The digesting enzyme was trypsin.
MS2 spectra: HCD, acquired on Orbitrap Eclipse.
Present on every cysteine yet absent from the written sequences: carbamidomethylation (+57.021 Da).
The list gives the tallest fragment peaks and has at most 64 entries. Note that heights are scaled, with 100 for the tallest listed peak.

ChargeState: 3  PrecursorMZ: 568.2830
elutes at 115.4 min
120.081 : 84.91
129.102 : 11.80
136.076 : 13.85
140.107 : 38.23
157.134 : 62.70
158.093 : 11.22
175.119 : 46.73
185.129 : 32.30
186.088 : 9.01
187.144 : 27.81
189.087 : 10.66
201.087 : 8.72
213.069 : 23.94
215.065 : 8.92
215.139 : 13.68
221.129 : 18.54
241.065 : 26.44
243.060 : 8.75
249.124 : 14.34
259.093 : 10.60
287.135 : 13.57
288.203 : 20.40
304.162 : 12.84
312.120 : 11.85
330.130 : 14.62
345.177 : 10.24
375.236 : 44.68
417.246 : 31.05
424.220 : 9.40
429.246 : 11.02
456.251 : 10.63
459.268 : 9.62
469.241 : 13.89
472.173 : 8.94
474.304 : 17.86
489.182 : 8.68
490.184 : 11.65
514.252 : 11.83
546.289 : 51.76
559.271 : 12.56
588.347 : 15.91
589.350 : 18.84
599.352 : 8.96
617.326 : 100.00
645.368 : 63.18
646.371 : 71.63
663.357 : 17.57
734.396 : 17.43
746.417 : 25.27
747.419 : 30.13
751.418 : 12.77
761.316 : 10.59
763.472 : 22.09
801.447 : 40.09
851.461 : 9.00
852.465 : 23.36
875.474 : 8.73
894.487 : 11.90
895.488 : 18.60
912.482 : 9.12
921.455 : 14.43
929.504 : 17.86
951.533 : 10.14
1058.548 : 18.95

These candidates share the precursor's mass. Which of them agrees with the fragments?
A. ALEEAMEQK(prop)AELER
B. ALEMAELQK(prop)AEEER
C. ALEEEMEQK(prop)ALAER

ALEEAMEQK(prop)AELER, listed as A. Matched b and y fragment ions: 10 for A, 4 for B and 3 for C.

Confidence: 0.90
Assignments:
y1	175.12
y2	304.16
y3	417.25
y4	546.29
y5	617.33
y6	801.45
y7	929.50
y8	1058.55
b2	185.13
b5	514.25
y1-NH3	158.09
y2-NH3	287.14
y7-NH3	912.48
y7-H2O(2+)	456.25
a2	157.13
internal EEA-H2O	312.12
internal EEA	330.13